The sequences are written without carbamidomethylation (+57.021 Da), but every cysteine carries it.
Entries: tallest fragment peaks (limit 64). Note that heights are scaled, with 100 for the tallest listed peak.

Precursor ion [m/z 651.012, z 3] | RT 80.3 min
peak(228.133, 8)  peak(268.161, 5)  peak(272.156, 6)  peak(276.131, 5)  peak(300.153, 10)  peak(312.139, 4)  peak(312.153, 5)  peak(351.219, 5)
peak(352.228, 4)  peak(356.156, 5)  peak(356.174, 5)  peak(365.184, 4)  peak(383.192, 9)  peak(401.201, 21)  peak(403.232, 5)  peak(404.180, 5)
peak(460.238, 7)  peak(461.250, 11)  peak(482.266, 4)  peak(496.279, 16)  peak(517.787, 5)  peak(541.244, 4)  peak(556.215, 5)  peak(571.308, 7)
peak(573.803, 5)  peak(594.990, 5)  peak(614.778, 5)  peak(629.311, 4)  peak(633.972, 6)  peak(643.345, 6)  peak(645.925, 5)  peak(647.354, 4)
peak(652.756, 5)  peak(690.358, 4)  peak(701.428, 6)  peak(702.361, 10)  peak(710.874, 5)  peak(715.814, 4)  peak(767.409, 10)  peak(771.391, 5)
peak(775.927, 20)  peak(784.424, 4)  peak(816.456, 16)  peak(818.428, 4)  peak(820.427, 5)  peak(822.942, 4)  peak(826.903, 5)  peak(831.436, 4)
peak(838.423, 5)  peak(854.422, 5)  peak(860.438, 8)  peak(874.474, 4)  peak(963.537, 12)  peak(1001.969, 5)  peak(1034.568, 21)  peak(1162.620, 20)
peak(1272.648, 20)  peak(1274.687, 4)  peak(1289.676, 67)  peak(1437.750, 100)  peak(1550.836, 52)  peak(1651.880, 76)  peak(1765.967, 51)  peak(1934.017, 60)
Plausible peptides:
1. DALTLFQQAFDLKGVER, secure, 99%
Mods: none
Chemical formula: C88H139N23O27
Monoisotopic mass: 1950.0211 Da
Matched intensity: 55%
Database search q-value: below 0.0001
Observed mass: 1950.014 Da
Peak labels:
* 403.23 = y3
* 701.43 = y6
* 351.22 = y6++
* 816.46 = y7
* 963.54 = y8
* 482.27 = y8++
* 1034.57 = y9
* 517.79 = y9++
* 1162.62 = y10
* 1437.75 = y12
* 1550.84 = y13
* 775.93 = y13++
* 1651.88 = y14
* 300.15 = b3
* 401.20 = b4
* 1272.65 = y11-H2O
* 710.87 = y12-NH3++
* 767.41 = y13-NH3++
* 874.47 = y15-NH3++
* 383.19 = b4-H2O
* 496.28 = b5-H2O
* 643.35 = b6-H2O
* 771.39 = b7-H2O
* 272.16 = a3

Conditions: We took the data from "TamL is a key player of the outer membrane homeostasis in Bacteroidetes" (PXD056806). Sample source (organism): Flavobacterium johnsoniae. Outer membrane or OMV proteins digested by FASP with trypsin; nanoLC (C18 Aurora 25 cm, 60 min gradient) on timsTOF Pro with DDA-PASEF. Recorded for this sample: medium: CYE medium. Protease used: trypsin. Run on timsTOF Pro.